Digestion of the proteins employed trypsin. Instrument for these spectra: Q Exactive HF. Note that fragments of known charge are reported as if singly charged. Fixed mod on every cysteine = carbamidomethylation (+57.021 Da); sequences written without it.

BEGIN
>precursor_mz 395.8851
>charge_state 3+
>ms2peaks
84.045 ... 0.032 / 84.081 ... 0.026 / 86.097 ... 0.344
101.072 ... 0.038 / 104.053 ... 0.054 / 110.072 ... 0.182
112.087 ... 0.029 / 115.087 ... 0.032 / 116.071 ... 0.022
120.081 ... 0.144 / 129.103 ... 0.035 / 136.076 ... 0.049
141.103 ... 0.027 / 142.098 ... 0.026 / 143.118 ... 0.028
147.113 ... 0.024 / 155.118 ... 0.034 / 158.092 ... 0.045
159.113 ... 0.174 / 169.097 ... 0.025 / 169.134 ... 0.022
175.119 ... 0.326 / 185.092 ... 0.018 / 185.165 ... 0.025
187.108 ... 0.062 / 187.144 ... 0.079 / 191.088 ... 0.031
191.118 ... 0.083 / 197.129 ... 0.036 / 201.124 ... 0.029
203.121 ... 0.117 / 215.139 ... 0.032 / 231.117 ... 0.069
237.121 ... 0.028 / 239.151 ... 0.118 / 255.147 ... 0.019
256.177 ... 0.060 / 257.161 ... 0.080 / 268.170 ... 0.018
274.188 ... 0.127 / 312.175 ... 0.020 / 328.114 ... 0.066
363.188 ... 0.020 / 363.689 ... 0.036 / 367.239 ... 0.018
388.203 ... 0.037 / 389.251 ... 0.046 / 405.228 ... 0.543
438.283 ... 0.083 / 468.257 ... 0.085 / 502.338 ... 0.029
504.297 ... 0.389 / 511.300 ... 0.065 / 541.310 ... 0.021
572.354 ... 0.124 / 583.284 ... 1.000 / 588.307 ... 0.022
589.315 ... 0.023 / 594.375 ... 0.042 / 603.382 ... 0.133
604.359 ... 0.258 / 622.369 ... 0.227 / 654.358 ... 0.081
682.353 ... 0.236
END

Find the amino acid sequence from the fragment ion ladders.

From precursor m/z 395.8851 and charge 3+, the neutral mass comes to 1184.633 Da.

From the C-terminus, the y series, with water plus one proton (19.018) as its origin:
y1 175.119: +156.101 = R
y2 274.188: +99.069 = V
y3 405.228: +131.040 = M
y4 504.297: +99.069 = V
Remainder from the last y ion to MH+: 681.34 = a gap (residues unknown)

From a start of one proton (1.007), the b ions read from the N-terminal end:
b2 256.177: +255.170 = tentatively R + V, order unknown
b4 468.257: +212.080 = tentatively D + P, order unknown
b5 583.284: +115.027 = D
b6 682.353: +99.069 = V

Sequence with mass gaps: [gap 255.170][gap 212.080]DVVMVR.

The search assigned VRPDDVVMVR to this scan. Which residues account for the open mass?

255.170: VR, 255.170 by calculation
212.080: PD, 212.080 by calculation
Peptide mass: 1184.634 Da (calculated).

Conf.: confident, 99%
Assigned peaks: 104.053 (Imm-M) | 112.087 (Imm-R-NH3) | 158.092 (y1-NH3) | 175.119 (y1) | 203.121 (internal VM-CO) | 231.117 (internal VM) | 239.151 (b2-NH3) | 256.177 (b2) | 257.161 (y2-NH3) | 274.188 (y2) | 328.114 (internal PDD) | 388.203 (y3-NH3) | 405.228 (y3) | 468.257 (b4) | 504.297 (y4) | 583.284 (b5) | 654.358 (a6) | 682.353 (b6)